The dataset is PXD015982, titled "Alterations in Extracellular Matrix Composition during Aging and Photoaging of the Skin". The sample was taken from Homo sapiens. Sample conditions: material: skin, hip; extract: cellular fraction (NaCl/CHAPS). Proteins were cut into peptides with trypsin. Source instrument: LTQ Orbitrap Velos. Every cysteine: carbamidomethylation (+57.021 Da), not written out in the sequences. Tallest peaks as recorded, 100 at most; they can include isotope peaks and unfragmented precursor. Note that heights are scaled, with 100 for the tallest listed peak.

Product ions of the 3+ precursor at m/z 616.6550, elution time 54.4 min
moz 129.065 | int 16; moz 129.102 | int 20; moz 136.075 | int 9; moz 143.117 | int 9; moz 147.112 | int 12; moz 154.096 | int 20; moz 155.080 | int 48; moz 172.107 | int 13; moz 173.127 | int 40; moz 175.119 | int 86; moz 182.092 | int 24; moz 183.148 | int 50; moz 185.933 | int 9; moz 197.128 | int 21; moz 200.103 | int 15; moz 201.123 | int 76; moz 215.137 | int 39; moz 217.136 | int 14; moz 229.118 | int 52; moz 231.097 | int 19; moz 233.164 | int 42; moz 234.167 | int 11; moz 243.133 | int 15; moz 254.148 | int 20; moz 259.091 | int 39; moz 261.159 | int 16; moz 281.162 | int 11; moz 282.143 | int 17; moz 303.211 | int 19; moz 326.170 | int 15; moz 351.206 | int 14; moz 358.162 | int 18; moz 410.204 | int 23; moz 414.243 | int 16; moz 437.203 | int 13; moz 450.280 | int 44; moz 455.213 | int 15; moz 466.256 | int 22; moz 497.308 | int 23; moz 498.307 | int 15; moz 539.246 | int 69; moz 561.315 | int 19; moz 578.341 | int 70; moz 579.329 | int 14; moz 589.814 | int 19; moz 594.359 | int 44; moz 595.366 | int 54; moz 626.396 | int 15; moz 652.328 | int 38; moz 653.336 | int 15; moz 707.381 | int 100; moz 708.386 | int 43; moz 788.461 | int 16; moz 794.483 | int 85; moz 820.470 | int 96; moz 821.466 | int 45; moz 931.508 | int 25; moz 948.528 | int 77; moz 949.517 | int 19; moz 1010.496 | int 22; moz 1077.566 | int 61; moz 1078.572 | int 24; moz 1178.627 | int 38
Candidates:
* QAVEELTEQLEQFKR (0.99)
Modifications: none; Formula: C80H130N22O28; Monoisotopic mass: 1846.9425 Da; Precursor mass error: +0.4 ppm; Matched intensity: 66%; Cleavages seen: 10 of 14; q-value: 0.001; Source protein: Myosin-11 (MYH11, P35749); Residues: 1203-1217; Order not shown by the fragments: Q1-A2, V3-L6
Ions assigned:
175.12,y1
303.21,y2
450.28,y3
578.34,y4
707.38,y5
820.47,y6
948.53,y7
1077.57,y8
1178.63,y9
589.81,y9²⁺
200.10,b2
217.14,y3-NH3²⁺
561.32,y4-NH3
931.51,y7-NH3
466.26,y7-NH3²⁺
182.09,b2-H2O
281.16,b3-H2O
282.14,b3-NH3
410.20,b4-H2O
539.25,b5-H2O
652.33,b6-H2O
1010.50,b9-H2O
172.11,a2
197.13,int. LT-H2O
201.12,int. VE-CO
215.14,int. LT
229.12,int. VE
231.10,int. TE
243.13,int. EL
259.09,int. EE
358.16,int. VEE
653.34,b6-H2O 13C
708.39,y5 13C
821.47,y6 13C
1078.57,y8 13C